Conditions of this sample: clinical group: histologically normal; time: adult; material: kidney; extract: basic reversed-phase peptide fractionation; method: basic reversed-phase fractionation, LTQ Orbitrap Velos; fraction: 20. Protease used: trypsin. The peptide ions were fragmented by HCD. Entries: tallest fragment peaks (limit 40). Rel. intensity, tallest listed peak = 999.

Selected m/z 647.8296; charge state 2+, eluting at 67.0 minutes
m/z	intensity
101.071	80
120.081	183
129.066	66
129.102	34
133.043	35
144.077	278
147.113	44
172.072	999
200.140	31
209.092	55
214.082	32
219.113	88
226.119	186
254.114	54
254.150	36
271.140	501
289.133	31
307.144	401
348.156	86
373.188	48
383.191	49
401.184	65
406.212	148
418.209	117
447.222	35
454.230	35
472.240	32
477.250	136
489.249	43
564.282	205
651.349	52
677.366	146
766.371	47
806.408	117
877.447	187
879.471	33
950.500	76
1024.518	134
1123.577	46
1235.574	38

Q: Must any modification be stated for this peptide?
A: Yes, carbamylation on the N-terminus and carbamidomethylation on C10.

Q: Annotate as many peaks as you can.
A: 147.11 (y1+ +K) | 307.14 (y2+ +C(cam)) | 406.21 (y3+ +V) | 477.25 (y4+ +A) | 564.28 (y5+ +S) | 677.37 (y6+ +L) | 806.41 (y7+ +E) | 877.45 (y8+ +A) | 1024.52 (y9+ +F) | 1123.58 (y10+ +V) | 172.07 (b1+ +(carb)-Q) | 271.14 (b2+ +V) | 418.21 (b3+ +F) | 489.25 (b4+ +A) | 129.10 (y1-H2O+) | 289.13 (y2-H2O+) | 254.11 (b2-NH3+) | 401.18 (b3-NH3+) | 144.08 (a1+) | 219.11 (internal-FA) | 348.16 (internal-FAE) | 447.22 (internal-VFAE) | 101.07 (immonium Q) | 120.08 (immonium F) | 133.04 (immonium C(cam))

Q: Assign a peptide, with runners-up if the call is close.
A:
- (carb)-QVFAELSAVC(cam)K | near certain, 99%

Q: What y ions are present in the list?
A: y1, y2, y3, y4, y5, y6, y7, y8, y9 and y10.